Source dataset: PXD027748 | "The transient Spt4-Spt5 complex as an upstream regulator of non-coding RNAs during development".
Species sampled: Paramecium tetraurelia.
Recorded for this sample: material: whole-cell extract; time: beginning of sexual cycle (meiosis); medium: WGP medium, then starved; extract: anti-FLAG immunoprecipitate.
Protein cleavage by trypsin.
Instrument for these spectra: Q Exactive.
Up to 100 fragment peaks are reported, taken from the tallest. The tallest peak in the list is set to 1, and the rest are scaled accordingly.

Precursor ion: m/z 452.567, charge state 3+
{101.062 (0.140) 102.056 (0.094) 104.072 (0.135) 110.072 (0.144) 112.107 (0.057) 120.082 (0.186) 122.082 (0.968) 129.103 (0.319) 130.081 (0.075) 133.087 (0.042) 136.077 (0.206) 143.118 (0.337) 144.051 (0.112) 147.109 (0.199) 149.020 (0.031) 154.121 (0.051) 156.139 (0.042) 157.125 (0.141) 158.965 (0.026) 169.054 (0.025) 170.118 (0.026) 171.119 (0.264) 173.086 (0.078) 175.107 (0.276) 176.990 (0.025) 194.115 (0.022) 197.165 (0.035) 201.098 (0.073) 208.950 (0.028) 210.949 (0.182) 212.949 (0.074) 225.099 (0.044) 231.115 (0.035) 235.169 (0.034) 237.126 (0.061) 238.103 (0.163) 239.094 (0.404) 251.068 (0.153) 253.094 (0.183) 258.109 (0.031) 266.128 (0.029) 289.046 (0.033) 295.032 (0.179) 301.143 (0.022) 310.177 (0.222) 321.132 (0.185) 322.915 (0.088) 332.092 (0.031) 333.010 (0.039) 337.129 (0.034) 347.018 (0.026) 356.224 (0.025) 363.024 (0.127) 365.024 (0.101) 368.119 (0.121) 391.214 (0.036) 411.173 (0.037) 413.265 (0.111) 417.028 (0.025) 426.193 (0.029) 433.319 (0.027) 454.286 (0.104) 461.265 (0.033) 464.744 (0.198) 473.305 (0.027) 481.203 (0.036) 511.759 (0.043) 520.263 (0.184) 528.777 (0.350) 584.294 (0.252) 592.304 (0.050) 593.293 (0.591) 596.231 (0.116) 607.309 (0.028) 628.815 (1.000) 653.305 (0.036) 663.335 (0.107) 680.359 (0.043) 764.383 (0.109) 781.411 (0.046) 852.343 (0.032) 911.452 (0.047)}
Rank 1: VAEQFTAMFRR
Confidence: 99%
Monoisotopic mass: 1354.6816 Da
Intensity explained: 35%
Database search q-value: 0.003
Observed mass: 1354.679 Da
Peak identities:
  102.06 E immonium
  120.08 F immonium
  143.12 a2
  391.21 y6 2+
  461.27 y3-NH3
  464.74 y7 2+
  520.26 y8-NH3 2+
  528.78 y8 2+
  584.29 y9-H2O 2+
  592.30 y4-NH3
  593.29 y9 2+
  628.82 y10 2+
  663.34 y5-NH3
  680.36 y5
  764.38 y6-NH3
  781.41 y6
  911.45 y7-NH3